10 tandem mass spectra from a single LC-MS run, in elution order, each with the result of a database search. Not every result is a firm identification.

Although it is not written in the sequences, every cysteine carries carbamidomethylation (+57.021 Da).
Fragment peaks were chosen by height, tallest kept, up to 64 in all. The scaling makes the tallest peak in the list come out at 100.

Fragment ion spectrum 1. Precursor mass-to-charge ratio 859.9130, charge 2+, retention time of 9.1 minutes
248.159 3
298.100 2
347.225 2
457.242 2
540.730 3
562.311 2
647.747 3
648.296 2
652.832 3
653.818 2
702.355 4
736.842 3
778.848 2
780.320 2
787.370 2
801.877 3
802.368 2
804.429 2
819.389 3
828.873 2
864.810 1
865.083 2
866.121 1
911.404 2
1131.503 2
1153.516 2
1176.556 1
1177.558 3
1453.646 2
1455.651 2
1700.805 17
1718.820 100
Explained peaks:
ion	m/z
y2	248.159
y3	347.225
y8	804.429
y11	1176.556
y12++	652.832
y13++	702.355
b3-H2O	298.100
b14-H2O	1453.646
parent	1718.820
Peptide call: EADVKNEESNAANVTK
Est. probability: 0.90
Intensity explained: 65%; Cleavages seen: 6 of 15; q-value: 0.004; Order not shown by the fragments: E1-D3, N6-E8, S9-N13, T15-K16

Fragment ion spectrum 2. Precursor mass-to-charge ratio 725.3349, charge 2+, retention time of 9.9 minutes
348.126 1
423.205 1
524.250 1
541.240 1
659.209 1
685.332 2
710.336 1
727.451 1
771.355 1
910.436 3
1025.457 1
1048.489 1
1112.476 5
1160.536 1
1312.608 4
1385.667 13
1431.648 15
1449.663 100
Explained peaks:
ion	m/z
y3	423.205
y4	524.250
y8	910.436
y9	1025.457
y10	1112.476
y12	1312.608
y10-CH4SO	1048.489
parent	1449.663
Peptide call: HSLSDGSLETM(ox)TR
Est. probability: 0.90
Intensity explained: 76%; Cleavages seen: 6 of 12; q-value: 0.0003; Order not shown by the fragments: S2-L3, G6-E9, M11-R13

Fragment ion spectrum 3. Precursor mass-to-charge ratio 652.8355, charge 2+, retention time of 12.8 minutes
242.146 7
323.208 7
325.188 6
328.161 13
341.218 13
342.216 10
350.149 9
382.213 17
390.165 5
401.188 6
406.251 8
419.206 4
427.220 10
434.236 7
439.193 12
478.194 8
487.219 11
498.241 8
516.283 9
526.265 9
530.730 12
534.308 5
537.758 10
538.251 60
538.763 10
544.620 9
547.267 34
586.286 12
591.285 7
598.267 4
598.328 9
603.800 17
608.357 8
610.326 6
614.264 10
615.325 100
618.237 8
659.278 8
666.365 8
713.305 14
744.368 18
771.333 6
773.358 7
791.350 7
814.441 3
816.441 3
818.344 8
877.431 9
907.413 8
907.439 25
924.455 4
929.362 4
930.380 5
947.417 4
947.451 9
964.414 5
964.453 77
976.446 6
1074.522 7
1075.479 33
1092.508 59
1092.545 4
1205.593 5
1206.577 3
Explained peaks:
ion	m/z
y5	615.325
y6	744.368
y7	907.439
y8	964.453
y9	1092.508
y10	1205.593
b3	341.218
b8	924.455
y8-NH3	947.417
y9-NH3	1075.479
y9-H2O++	537.758
y9-NH3++	538.251
b3-H2O	323.208
int. YEP	390.165
int. QGYE	478.194
Peptide call: VIQGYEPHSFK
Est. probability: 0.99
Intensity explained: 50%; Cleavages seen: 7 of 10; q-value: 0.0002; Order not shown by the fragments: P7-H8, S9-K11

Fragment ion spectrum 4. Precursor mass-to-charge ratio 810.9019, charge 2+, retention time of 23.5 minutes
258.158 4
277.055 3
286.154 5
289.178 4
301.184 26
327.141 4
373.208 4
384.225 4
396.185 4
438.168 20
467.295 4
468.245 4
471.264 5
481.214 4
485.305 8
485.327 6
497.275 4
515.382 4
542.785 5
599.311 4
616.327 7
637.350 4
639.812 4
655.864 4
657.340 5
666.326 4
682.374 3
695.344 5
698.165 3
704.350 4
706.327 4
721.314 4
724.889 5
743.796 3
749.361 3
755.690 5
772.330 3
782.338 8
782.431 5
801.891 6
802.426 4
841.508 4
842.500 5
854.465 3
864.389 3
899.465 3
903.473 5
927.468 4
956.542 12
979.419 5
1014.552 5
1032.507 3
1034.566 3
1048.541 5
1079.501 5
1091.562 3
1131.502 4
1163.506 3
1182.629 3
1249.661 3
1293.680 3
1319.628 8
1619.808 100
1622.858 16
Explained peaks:
ion	m/z
y3	301.184
y11	1182.629
y12-H2O	1293.680
parent-H2O++	801.891
Peptide call: DGHEPTLDDVLQPGK
Est. probability: 0.55
Could also be: ERVVGNQSGGSNM(ox)LR selected as M+1 (prob. 0.05)

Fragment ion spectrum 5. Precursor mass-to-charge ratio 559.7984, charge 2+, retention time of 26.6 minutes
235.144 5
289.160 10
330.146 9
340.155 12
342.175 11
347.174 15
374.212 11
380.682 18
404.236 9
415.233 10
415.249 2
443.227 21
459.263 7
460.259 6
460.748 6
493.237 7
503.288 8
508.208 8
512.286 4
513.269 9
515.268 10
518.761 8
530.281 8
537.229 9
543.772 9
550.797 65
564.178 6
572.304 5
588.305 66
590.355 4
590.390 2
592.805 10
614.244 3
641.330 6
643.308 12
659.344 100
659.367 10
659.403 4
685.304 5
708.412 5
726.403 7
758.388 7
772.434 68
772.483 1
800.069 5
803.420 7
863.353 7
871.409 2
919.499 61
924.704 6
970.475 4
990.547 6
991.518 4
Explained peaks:
ion	m/z
y2	289.160
y4	459.263
y5	588.305
y6	659.344
y7	772.434
y8	919.499
y9	990.547
b3	347.174
b4	460.259
y6-H2O	641.330
b3-NH3	330.146
b4-NH3	443.227
b6-NH3	643.308
parent-H2O++	550.797
Peptide call: QAFLAELGNR
Est. probability: 0.99
Intensity explained: 63%; Cleavages seen: 7 of 9; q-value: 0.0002; Order not shown by the fragments: L7-G8, N9-R10

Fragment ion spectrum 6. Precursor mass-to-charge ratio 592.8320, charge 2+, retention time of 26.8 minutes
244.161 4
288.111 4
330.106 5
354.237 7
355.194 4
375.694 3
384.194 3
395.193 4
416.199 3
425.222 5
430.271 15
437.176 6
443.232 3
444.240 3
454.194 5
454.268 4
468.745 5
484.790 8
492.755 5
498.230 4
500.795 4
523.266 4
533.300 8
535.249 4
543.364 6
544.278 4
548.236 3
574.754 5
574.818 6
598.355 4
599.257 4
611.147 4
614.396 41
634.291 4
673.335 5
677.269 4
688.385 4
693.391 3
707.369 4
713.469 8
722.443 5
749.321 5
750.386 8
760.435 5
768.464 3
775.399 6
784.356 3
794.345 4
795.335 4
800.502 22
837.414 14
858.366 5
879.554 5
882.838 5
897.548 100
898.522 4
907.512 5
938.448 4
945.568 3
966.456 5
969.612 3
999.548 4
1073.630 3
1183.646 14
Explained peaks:
ion	m/z
y4	430.271
y5	543.364
y6	614.396
y7	713.469
y8	800.502
y9	897.548
y10++	484.790
y9-H2O	879.554
b5-H2O	454.194
int. APSV	355.194
Peptide call: ESAPSVAIAALR
Est. probability: 0.99
Intensity explained: 45%; Cleavages seen: 7 of 11; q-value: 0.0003; Order not shown by the fragments: E1-S2, A9-R12

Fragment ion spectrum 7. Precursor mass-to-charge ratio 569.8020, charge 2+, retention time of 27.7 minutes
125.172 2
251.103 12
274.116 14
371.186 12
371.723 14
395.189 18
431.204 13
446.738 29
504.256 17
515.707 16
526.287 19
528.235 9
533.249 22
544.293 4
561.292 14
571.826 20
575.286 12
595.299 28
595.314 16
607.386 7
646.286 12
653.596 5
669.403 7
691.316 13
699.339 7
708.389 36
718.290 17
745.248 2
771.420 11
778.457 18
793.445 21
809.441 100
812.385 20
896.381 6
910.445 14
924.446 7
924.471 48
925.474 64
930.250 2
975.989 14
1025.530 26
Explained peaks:
ion	m/z
y5	595.314
y6	708.389
y7	809.441
y8	924.471
y9	1025.530
b5	544.293
y9-H2O++	504.256
b5-H2O	526.287
parent-NH3++	561.292
Peptide call: LTDTLDSFVK
Est. probability: 0.99
Intensity explained: 37%; Cleavages seen: 5 of 9; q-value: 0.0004; Order not shown by the fragments: D6-K10

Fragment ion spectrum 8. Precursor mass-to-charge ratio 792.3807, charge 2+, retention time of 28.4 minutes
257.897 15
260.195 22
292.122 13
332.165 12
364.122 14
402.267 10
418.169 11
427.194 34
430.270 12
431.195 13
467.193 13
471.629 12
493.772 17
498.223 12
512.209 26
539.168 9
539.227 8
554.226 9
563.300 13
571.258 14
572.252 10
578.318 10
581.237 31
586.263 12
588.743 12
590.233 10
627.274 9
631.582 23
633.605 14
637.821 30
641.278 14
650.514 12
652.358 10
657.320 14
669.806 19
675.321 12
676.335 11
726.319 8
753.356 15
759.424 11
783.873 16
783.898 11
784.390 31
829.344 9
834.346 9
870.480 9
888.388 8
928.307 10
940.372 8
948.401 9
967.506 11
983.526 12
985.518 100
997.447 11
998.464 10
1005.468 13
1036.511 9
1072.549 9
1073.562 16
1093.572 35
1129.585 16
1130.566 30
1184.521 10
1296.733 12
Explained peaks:
ion	m/z
y2	260.195
y4	402.267
y7	759.424
y9	985.518
y10	1072.549
y11	1129.585
y13++	675.321
b5	512.209
b9	940.372
y9-H2O	967.506
y12-H2O++	637.821
b6-H2O	581.237
parent-NH3++	783.873
Peptide call: AYGYGSPEDEIAALK
Est. probability: 0.99
Intensity explained: 31%; Cleavages seen: 8 of 14; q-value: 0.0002; Order not shown by the fragments: A1-Y2, G3-Y4, P7-E8, E10-I11, L14-K15

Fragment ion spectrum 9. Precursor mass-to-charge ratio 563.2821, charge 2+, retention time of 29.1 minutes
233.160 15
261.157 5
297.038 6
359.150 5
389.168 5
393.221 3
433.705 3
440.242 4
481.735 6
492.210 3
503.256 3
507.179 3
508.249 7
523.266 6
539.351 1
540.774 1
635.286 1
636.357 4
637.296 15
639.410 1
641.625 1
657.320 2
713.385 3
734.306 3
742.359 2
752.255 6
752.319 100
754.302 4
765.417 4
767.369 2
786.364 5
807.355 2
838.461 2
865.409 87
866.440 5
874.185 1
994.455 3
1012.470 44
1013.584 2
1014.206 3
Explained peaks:
ion	m/z
y3	393.221
y4	508.249
y5	637.296
y6	752.319
y7	865.409
y8	1012.470
b2	261.157
y6-H2O	734.306
y8-H2O	994.455
Peptide call: IFIDEDFAR
Est. probability: 0.99
Intensity explained: 71%; Cleavages seen: 6 of 8; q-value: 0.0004; Order not shown by the fragments: F7-R9

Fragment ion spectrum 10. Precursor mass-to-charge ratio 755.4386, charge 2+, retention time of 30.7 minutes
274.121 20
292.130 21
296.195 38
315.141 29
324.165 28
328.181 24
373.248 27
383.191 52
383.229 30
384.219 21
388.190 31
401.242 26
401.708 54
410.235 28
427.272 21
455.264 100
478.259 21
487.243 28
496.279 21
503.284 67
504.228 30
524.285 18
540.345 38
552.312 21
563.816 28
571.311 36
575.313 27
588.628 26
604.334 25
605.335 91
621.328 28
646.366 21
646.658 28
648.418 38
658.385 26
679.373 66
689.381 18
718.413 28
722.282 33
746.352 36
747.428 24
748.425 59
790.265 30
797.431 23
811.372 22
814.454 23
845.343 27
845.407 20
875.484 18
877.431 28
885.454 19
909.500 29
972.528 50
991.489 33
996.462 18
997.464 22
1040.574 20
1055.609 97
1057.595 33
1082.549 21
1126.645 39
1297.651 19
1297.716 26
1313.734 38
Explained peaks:
ion	m/z
y5	503.284
y6	604.334
y10	1055.609
y11	1126.645
y11++	563.816
y13	1297.716
b4	384.219
b5	455.264
b6	552.312
Peptide call: VIGNAPQLITIGADK
Est. probability: 0.90
Intensity explained: 20%; Cleavages seen: 6 of 14; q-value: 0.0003; Order not shown by the fragments: V1-I2, G3-N4, Q7-I9, I11-K15

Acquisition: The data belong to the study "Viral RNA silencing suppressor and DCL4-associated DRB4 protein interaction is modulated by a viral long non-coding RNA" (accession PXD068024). Species: Nicotiana benthamiana. For digestion, trypsin was used.